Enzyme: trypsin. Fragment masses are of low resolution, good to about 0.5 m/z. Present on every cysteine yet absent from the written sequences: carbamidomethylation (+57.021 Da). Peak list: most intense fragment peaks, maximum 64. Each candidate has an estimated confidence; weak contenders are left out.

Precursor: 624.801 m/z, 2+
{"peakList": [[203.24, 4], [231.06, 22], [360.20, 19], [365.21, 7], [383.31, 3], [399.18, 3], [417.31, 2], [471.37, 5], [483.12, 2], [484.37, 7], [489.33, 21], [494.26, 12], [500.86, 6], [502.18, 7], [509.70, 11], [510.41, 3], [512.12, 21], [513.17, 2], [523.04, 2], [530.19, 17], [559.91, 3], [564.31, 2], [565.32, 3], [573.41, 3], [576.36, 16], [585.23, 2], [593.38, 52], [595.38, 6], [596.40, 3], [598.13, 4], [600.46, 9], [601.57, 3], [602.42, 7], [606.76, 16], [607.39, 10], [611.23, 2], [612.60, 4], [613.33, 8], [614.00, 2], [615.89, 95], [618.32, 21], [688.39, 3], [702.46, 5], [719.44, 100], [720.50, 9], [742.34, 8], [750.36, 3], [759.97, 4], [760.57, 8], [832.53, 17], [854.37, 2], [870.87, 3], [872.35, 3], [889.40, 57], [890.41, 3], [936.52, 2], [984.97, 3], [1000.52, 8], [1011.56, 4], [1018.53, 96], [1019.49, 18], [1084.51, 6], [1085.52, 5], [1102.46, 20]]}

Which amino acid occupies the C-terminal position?
Lysine (K)

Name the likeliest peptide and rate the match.
1) TEEGLTEENVK (very high)

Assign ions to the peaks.
203.24 a2 | 231.06 b2 | 360.20 b3 or y3 | 399.18 b4-H2O | 471.37 y4-H2O | 489.33 y4 | 509.70 y9^2+ | 530.19 b5 | 613.33 b6-H2O | 615.89 precursor-H2O^2+ | 618.32 y5 | 719.44 y6 | 720.50 y6 iso1 | 742.34 b7-H2O | 832.53 y7 | 889.40 y8 or b8 | 1000.52 y9-H2O | 1018.53 y9 | 1019.49 y9 iso1 | 1084.51 b10-H2O | 1102.46 b10

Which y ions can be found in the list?
y4, y5, y6, y7 and y9.